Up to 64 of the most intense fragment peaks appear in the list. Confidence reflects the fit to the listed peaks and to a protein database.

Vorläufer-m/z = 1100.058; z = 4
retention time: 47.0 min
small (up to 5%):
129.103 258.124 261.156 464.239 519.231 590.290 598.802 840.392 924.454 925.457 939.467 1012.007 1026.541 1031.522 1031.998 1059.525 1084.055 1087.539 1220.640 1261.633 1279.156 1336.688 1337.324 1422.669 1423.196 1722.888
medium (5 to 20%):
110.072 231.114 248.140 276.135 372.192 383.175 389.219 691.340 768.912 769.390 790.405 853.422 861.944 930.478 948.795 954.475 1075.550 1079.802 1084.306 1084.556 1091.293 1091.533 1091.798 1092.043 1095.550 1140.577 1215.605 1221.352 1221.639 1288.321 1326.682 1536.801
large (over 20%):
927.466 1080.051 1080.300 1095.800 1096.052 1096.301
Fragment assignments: imm. H 110.072, y1-H2O 129.103, a2 248.140, b2-H2O 258.124, y2 261.156, b2 276.135, b3-NH3 372.192, b3 389.219, y8^2 464.239, b4-NH3 519.231, y5 590.290, y6 691.340, y14^2 768.912, y7 790.405, y16-NH3^2 853.422, y16^2 861.944, y8 927.466, y17^2 930.478, b24^3 954.475, y18^2 1012.007, y9 1026.541, b9-NH3 1059.525, p-CH4SO^4 1084.055, p-CH4SO^4+i 1084.306, p-CH4SO^4+2i 1084.556, p-H2O^4 1095.550, p-NH3^4 1095.800, p-NH3^4+i 1096.052, p-NH3^4+2i 1096.301, y10 1140.577, y32^3 1220.640, y11-H2O 1221.639, b11 1326.682, y14 1536.801, y16 1722.888
Candidate: QFLM[Oxidation]SDKPLHLEASLDKEIYYHGEPISVNVHVTNNTNK
Confidence in the match: highly likely
Lower-ranked matches: none found
PTMs: oxidation on M4 | Calculated monoisotopic mass: 4396.1798 Da | Bonds covered: 15 of 37 | Protein: Beta-arrestin-1 (ARRB1, P49407) | Position in protein: 189-226 | Precursor neutral mass: 4396.203 Da | Stretches of unproven order: Q1-F2, M4-D6, K7-L11, E12-Y20, G23-E24, P25-V28, N34-T36, N37-K38

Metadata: In terms of species, the sample is from Homo sapiens. The sample was digested using trypsin. Spectra were acquired by HCD fragmentation.